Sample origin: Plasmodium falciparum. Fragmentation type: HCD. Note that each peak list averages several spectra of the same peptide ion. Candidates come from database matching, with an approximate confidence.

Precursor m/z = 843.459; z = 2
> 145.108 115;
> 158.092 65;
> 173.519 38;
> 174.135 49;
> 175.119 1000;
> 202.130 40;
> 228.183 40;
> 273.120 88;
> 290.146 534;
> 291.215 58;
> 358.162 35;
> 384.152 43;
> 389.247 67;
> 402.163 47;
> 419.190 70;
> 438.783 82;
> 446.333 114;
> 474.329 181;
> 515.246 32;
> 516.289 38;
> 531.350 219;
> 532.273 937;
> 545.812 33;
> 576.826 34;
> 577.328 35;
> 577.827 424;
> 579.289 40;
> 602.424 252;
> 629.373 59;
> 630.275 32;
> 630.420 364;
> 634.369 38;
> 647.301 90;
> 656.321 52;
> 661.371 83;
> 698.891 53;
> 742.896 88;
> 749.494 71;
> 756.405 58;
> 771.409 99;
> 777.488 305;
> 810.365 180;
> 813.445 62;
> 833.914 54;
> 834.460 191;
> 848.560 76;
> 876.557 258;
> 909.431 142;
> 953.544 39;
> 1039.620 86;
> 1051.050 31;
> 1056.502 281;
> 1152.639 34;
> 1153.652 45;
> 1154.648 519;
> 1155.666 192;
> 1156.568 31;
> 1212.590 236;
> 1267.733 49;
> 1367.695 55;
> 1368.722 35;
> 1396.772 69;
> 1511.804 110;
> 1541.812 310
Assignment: [iTRAQ4plex]-GK[iTRAQ4plex]GVFVYDIEDR [99%]
Modified residues: an iTRAQ 4-plex tag on the N-terminus and an iTRAQ 4-plex tag on K2
Elemental formula: C71[13C]6H120N18[15N]2O22
Calculated mass: 1684.9028 Da
Matched intensity: 85%
Backbone bonds with an ion: 11 of 11
Organism: Plasmodium falciparum
Order taken from the database: none
Peak labels: y1 = 175.119, y4 = 532.273, y2 = 290.146, b8 = 1154.648, b8^2 = 577.827, b4 = 630.420, b5 = 777.488, y8 = 1056.502, b6 = 876.557, a4 = 602.424, y10 = 1212.590, b3 = 531.350, b8 iso1 = 1155.666, prec-18^2 = 834.460, b2 = 474.329, y6 = 810.365, y7 = 909.431, tag ion = 145.108, a2 = 446.333, b11 = 1511.804, y5 = 647.301, y11^2 = 742.896, y2-17 = 273.120, b7 = 1039.620, b6^2 = 438.783, a6 = 848.560, a5 = 749.494, y3 = 419.190, b10 = 1396.772, y1-17 = 158.092, b11^2 = 756.405, b10^2 = 698.891, a1 = 174.135, b9 = 1267.733, y3-17 = 402.163, b1 = 202.130, b9^2 = 634.369, internal DIE = 358.162, y4-17 = 515.246, y5-17 = 630.275